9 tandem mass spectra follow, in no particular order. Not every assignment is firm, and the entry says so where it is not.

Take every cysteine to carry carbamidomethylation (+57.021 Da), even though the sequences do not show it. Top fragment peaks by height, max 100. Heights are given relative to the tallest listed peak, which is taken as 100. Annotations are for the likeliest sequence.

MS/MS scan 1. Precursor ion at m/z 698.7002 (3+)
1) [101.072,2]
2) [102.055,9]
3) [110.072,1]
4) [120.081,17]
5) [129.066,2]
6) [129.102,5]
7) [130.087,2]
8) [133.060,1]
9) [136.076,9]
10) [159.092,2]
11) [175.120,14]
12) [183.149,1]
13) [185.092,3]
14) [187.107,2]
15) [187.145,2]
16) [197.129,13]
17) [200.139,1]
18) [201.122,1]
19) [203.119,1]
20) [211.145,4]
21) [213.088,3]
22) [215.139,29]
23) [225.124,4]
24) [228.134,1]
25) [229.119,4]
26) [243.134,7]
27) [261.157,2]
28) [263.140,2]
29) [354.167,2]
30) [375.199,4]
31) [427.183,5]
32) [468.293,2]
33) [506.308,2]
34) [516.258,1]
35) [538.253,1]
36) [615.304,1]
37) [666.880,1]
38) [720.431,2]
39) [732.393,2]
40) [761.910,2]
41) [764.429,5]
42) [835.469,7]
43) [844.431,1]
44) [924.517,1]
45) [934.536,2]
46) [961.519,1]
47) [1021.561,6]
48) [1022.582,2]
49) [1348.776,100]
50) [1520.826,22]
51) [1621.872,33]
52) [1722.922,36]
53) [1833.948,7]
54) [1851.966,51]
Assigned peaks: 175.120 -> y_1, 506.308 -> y_4, 1348.776 -> y_11, 1520.826 -> y_13, 1621.872 -> y_14, 1722.922 -> y_15, 1851.966 -> y_16, 243.134 -> b_2, 1833.948 -> y_16-18, 225.124 -> b_2-18, 354.167 -> b_3-18, 102.055 -> a_1, 215.139 -> a_2, 185.092 -> int. DP-28, 201.122 -> int. DL-28, 213.088 -> int. DP, 229.119 -> int. DL, 516.258 -> int. DPFR, 120.081 -> imm F
Proposed peptide: EIETTGDPFRDLTLAFIR [very strong]
Calculated monoisotopic mass: 2093.0793 Da
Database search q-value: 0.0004
Species: Trypanosoma brucei
Observed mass: 2093.079 Da

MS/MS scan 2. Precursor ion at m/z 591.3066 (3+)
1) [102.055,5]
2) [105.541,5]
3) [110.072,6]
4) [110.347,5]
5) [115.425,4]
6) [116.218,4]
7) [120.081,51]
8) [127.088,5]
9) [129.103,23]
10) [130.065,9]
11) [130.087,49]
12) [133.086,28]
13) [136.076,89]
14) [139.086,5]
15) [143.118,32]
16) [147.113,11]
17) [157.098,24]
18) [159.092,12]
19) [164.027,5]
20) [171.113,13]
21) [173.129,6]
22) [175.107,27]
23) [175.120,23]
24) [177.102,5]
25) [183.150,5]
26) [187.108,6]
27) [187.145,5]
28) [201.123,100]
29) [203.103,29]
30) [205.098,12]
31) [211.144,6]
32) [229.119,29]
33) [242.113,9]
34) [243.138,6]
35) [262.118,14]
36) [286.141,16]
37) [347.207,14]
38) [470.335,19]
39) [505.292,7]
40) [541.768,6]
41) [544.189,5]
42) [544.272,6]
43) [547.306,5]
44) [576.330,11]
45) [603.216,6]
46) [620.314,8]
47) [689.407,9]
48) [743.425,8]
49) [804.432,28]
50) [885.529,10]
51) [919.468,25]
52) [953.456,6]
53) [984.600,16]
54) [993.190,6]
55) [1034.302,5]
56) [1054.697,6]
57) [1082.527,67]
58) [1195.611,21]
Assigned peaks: 175.120 -> y_1, 505.292 -> y_4, 576.330 -> y_5, 689.407 -> y_6, 804.432 -> y_7, 919.468 -> y_8, 1082.527 -> y_9, 541.768 -> y_9^2, 1195.611 -> y_10, 203.103 -> b_2, 242.113 -> b_3-18, 175.107 -> a_2, 143.118 -> int. GL-28, 171.113 -> int. GL, 177.102 -> int. GF-28, 201.123 -> int. DL-28, 205.098 -> int. GF, 229.119 -> int. DL, 262.118 -> int. GFG, 120.081 -> imm F, 136.076 -> imm Y
Proposed peptide: TTGFGLIYDDLAAMKR [very strong]
Calculated monoisotopic mass: 1770.8975 Da
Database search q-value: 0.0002
Species: Trypanosoma brucei
Observed mass: 1770.898 Da

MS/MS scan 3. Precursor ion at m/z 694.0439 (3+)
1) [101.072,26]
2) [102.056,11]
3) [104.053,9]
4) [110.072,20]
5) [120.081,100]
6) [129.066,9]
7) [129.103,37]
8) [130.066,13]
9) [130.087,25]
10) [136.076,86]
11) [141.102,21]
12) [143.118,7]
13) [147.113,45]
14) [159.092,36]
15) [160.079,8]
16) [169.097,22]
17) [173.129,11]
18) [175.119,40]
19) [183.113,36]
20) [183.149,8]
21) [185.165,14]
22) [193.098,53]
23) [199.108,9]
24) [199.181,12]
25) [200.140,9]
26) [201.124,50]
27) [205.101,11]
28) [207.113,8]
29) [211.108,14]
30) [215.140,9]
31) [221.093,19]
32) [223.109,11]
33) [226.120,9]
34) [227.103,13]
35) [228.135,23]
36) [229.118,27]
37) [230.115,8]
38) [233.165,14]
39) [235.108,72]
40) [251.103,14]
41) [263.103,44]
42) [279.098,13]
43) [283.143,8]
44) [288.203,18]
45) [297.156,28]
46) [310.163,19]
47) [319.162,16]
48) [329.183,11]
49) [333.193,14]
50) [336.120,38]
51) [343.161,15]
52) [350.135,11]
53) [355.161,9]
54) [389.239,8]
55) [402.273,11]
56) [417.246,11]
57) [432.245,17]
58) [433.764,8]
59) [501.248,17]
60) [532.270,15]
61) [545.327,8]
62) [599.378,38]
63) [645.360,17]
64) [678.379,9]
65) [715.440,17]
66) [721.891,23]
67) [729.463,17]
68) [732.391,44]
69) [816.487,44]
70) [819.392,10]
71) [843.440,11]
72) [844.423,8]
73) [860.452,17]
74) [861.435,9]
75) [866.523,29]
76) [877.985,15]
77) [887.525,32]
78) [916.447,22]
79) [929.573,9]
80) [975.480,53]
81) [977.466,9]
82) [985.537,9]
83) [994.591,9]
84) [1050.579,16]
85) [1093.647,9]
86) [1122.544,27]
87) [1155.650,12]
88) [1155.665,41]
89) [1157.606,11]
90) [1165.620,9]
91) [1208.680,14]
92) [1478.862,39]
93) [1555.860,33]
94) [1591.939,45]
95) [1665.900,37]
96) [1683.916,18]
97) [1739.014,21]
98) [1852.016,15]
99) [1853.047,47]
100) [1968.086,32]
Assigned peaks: 175.119 -> y_1, 288.203 -> y_2, 729.463 -> y_6, 866.523 -> y_7, 433.764 -> y_7^2, 994.591 -> y_8, 1093.647 -> y_9, 1208.680 -> y_10, 678.379 -> y_11^2, 721.891 -> y_12^2, 1555.860 -> y_13, 1683.916 -> y_14, 877.985 -> y_15^2, 1852.016 -> y_16, 229.118 -> b_2, 1665.900 -> y_14-18, 211.108 -> b_2-18, 201.124 -> a_2, 297.156 -> int. PAQ, 329.183 -> int. QLS, 343.161 -> int. DVQ, 350.135 -> int. SFD, 101.072 -> imm Q, 110.072 -> imm H, 120.081 -> imm F
Proposed peptide: LDPAQLSFDVQHNTLIIR [very strong]
Calculated monoisotopic mass: 2079.1113 Da
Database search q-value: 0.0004
Species: Trypanosoma brucei
Observed mass: 2079.110 Da

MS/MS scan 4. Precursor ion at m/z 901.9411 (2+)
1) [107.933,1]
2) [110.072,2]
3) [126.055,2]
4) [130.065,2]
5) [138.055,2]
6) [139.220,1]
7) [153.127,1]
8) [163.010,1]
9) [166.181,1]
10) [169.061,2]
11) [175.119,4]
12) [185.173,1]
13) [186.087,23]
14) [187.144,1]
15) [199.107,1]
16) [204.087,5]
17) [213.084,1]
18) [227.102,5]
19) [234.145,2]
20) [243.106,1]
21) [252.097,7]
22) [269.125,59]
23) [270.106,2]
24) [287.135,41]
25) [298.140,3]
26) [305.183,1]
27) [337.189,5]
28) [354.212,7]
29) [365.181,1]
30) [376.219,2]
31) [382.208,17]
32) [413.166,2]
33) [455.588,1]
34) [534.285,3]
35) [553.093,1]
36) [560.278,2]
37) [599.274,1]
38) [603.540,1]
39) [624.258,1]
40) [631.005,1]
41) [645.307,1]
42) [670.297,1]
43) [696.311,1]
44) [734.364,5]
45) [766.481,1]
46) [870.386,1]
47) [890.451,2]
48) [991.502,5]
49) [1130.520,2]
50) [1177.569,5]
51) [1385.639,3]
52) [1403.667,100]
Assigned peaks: 234.145 -> y_2, 305.183 -> y_3, 376.219 -> y_4, 534.285 -> y_6, 734.364 -> y_8, 890.451 -> y_10, 991.502 -> y_11, 1177.569 -> y_13, 1403.667 -> y_15, 186.087 -> b_2, 287.135 -> b_3, 1385.639 -> y_15-18, 169.061 -> b_2-17, 269.125 -> b_3-18, 270.106 -> b_3-17, 382.208 -> b_4-18, 199.107 -> int. PE-28, 227.102 -> int. PE, 298.140 -> int. PEA, 413.166 -> int. PEAD
Proposed peptide: GQTIPEADTGVAEASAASK [very strong]
Calculated monoisotopic mass: 1801.8694 Da
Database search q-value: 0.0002
Species: Trypanosoma brucei
Observed mass: 1801.868 Da

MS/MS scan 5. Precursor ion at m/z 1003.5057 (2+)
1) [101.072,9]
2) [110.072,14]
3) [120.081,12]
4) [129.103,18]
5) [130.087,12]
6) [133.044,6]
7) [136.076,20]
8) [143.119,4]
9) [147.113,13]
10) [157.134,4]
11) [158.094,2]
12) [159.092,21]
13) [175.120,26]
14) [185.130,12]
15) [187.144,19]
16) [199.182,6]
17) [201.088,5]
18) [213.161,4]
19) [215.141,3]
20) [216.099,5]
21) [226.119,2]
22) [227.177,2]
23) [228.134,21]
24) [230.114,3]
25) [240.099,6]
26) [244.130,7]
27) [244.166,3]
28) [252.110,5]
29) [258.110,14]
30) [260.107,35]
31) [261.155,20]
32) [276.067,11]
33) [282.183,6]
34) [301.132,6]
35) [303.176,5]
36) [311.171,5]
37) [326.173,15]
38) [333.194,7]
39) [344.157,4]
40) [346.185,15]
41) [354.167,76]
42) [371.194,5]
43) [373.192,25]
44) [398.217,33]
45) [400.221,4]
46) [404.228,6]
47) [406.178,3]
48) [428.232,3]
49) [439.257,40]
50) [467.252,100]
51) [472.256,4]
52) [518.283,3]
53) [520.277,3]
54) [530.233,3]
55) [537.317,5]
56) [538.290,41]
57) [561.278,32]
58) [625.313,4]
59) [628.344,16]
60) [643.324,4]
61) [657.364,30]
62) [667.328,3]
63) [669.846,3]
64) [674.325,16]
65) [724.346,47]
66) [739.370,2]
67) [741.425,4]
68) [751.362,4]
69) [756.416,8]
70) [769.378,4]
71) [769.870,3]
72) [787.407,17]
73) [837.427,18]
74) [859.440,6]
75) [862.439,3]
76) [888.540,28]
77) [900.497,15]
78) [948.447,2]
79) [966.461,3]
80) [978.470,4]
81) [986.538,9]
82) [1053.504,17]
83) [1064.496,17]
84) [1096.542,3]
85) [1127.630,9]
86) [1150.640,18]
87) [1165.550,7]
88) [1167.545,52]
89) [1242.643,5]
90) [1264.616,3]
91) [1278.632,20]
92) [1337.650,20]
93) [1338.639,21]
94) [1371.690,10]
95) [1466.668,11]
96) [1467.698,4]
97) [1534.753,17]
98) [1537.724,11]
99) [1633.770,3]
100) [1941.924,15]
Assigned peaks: 175.120 -> y_1, 346.185 -> y_3, 674.325 -> y_7, 787.407 -> y_8, 900.497 -> y_9, 1127.630 -> y_12, 1242.643 -> y_13, 1371.690 -> y_14, 1534.753 -> y_15, 260.107 -> b_2, 373.192 -> b_3, 472.256 -> b_4, 158.094 -> y_1-17, 133.044 -> imm C(cam), 136.076 -> imm Y
Proposed peptide: VCIVYEDGAVILGGVDGNR [very strong]
Calculated monoisotopic mass: 2004.9939 Da
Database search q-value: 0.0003
Species: Trypanosoma brucei
Observed mass: 2004.997 Da

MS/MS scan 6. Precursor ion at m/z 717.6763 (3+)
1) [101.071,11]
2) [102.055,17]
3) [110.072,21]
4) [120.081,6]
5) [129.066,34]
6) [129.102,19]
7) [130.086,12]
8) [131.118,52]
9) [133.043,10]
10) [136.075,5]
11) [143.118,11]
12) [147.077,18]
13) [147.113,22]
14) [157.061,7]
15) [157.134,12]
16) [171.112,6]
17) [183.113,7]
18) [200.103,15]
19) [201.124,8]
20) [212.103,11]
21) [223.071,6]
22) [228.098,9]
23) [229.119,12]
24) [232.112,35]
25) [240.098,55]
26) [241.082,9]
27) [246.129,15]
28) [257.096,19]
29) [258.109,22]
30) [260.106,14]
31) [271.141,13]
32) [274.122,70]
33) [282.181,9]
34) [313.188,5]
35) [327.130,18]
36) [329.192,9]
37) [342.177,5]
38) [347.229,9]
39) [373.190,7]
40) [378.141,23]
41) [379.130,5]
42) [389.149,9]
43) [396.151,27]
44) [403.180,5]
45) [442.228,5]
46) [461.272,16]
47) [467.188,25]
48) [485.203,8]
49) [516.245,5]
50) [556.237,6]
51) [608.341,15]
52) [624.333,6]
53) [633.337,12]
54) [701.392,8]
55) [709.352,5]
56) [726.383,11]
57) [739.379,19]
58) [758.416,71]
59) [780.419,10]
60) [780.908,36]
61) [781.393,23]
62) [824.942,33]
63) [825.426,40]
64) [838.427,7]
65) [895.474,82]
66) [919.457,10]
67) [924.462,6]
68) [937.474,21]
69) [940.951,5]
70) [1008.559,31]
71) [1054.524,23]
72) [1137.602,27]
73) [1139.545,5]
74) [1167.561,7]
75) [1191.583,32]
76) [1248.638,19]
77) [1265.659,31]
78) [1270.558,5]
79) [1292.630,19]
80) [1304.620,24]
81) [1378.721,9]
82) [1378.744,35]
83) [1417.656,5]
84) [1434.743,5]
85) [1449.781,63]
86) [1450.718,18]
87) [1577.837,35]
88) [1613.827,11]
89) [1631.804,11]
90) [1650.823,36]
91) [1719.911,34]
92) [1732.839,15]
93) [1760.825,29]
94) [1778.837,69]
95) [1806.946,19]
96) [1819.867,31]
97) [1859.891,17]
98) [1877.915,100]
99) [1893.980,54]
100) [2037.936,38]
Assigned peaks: 147.113 -> y_1, 347.229 -> y_3, 461.272 -> y_4, 608.341 -> y_5, 739.379 -> y_6, 1054.524 -> y_9, 1191.583 -> y_10, 1292.630 -> y_11, 1778.837 -> y_16, 1877.915 -> y_17, 2037.936 -> y_18, 274.122 -> b_2, 373.190 -> b_3, 129.102 -> y_1-18, 130.086 -> y_1-17, 1760.825 -> y_16-18, 1859.891 -> y_17-18, 246.129 -> a_2, 389.149 -> int. CVE, 101.071 -> imm Q, 102.055 -> imm E, 110.072 -> imm H, 120.081 -> imm F, 133.043 -> imm C(cam)
Proposed peptide: ICVEAQSATHDTVMFNSIK [very strong]
Calculated monoisotopic mass: 2150.0136 Da
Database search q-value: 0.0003
Observed mass: 2150.007 Da

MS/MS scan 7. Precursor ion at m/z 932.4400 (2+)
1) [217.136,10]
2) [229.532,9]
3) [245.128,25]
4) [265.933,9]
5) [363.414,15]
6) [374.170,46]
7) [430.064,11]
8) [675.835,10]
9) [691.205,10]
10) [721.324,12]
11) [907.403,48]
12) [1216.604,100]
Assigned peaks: 721.324 -> y_6, 907.403 -> y_7, 1216.604 -> y_10, 245.128 -> int. PF, 374.170 -> int. PFE
Proposed peptide: (pyro)-QYPFEPLVWQMSAER [weak]
Observed mass: 1862.865 Da

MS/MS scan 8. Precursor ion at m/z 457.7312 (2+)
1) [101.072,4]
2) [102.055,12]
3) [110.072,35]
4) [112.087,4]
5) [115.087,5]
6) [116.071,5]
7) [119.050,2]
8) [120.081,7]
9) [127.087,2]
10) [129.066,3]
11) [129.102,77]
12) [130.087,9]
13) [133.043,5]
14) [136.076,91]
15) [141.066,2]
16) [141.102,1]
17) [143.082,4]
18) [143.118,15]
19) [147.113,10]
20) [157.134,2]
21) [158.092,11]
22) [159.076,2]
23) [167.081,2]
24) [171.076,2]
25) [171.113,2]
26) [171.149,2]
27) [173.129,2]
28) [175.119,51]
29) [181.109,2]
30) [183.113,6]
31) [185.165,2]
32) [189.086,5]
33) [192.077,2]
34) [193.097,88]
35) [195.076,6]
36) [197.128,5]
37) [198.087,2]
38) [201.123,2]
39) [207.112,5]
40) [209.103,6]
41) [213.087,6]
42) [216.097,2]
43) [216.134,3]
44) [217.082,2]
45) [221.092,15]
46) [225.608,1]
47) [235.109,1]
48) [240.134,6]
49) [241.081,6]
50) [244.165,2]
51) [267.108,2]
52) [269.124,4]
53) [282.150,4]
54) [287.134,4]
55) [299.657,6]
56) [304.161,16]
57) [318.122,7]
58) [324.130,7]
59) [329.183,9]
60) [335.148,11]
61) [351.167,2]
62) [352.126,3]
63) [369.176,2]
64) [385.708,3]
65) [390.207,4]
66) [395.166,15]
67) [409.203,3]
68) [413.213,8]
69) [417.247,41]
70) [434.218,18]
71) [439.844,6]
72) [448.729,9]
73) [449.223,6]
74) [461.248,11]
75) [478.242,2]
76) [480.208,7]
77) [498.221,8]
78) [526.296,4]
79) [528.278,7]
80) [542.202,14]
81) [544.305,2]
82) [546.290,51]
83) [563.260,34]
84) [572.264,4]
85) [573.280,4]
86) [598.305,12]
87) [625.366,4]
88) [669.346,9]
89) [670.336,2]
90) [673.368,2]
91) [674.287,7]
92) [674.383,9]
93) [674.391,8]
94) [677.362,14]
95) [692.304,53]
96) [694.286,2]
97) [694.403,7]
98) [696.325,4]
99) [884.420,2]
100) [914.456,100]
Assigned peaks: 175.119 -> y_1, 304.161 -> y_2, 417.247 -> y_3, 546.290 -> y_4, 674.383 -> y_5, 241.081 -> b_2, 369.176 -> b_3, 498.221 -> b_4, 158.092 -> y_1-17, 287.134 -> y_2-17, 528.278 -> y_4-18, 329.183 -> y_5-17^2, 351.167 -> b_3-18, 480.208 -> b_4-18, 213.087 -> a_2, 448.729 -> parent-18^2, 449.223 -> parent-17^2, 914.456 -> parent, 101.072 -> imm Q, 102.055 -> imm E, 112.087 -> imm R-17
Proposed peptide: (pyro)-QEKELER [very strong]
Calculated monoisotopic mass: 913.4505 Da
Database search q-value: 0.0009
Species: Trypanosoma brucei
Observed mass: 913.448 Da

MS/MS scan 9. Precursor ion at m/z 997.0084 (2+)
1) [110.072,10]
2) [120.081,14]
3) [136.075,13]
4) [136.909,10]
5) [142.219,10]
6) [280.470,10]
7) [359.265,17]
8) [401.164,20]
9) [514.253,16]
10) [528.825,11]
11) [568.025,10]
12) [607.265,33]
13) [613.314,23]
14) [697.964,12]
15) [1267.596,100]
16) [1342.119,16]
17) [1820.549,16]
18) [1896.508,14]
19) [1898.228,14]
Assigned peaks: 607.265 -> y_5, 1267.596 -> y_11, 514.253 -> b_5, 613.314 -> b_6, 401.164 -> int. GEDV, 136.075 -> imm Y
Proposed peptide: VIGEDVIPYTSLVGWCGK [weak]
Observed mass: 1992.002 Da

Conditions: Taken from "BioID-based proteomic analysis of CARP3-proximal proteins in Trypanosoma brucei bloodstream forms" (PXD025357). Sample source (organism): Trypanosoma brucei. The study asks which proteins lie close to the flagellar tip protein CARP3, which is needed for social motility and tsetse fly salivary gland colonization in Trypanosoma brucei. Enzyme used for proteolysis: trypsin. The instrument used was Q Exactive. Fragment m/z values are singly charged equivalents where a charge could be assigned, and as recorded otherwise.